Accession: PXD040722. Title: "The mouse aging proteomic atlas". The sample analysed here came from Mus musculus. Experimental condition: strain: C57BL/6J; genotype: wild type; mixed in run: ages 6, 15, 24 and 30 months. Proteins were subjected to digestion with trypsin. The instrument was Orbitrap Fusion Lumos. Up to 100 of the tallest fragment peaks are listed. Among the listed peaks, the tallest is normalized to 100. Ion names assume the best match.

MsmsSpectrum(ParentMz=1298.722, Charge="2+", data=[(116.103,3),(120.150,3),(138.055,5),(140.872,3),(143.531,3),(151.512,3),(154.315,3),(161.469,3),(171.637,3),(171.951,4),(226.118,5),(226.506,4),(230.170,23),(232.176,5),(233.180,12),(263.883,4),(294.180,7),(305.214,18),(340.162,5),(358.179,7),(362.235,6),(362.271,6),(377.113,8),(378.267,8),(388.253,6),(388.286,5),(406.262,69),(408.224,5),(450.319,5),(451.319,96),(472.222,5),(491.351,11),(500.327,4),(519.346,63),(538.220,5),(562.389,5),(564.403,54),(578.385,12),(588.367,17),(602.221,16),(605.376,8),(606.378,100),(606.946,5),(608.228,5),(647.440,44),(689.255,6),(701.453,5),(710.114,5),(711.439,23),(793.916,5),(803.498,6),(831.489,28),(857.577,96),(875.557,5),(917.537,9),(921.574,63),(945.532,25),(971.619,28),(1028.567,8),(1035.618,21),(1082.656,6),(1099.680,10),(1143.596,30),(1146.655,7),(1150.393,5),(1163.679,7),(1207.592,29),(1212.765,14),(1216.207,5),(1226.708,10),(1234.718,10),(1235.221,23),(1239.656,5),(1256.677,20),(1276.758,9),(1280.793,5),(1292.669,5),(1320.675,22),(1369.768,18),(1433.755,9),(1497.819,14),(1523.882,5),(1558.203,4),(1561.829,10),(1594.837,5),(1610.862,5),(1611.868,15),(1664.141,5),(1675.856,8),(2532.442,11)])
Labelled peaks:
226.12: internal-PQ
305.21: whole tag
340.16: internal-PQN
358.18: internal-PLM[Oxidation]
377.11: internal-NM[Oxidation]D
378.27: a(1)
406.26: b(1)
451.32: y(1)
472.22: internal-NPLM[Oxidation]
491.35: a(2)
519.35: b(2)
564.40: y(2)
578.39: a(3)
588.37: b(3)-H2O
602.22: internal-PQNM[Oxidation]D
606.38: b(3)
647.44: y(3)-CH4SO
711.44: y(3)
803.50: a(5)
831.49: b(5)
857.58: y(5)-CH4SO
917.54: a(6)
921.57: y(5)
945.53: b(6)
971.62: y(6)-CH4SO
1028.57: b(7)-CH4SO
1035.62: y(6)
1099.68: y(7)-CH4SO
1143.60: b(8)-CH4SO
1146.66: y(7)-NH3
1163.68: y(7)
1207.59: b(8)
1212.77: y(8)-CH4SO
1256.68: b(9)-CH4SO
1276.76: y(8)
1320.68: b(9)
1369.77: b(10)-CH4SO
1433.76: b(10)
1497.82: b(11)-CH4SO
1561.83: b(11)
1611.87: b(12)-CH4SO
1675.86: b(12)
What it could be: {"[TMTpro]-TISPQNM[Oxidation]DILQNPLM[Oxidation]IK[TMTpro]": "confident, 99%"}
Modified residues: a TMTpro tag on the N-terminus, oxidation on M7, oxidation on M15 and a TMTpro tag on K17 | Molecular formula: C101[13C]14H196N24[15N]4O34S2 | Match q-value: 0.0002 | Precursor neutral mass: 2595.429 Da | Order taken from the database: P4-Q5, M7-D8, P13-L14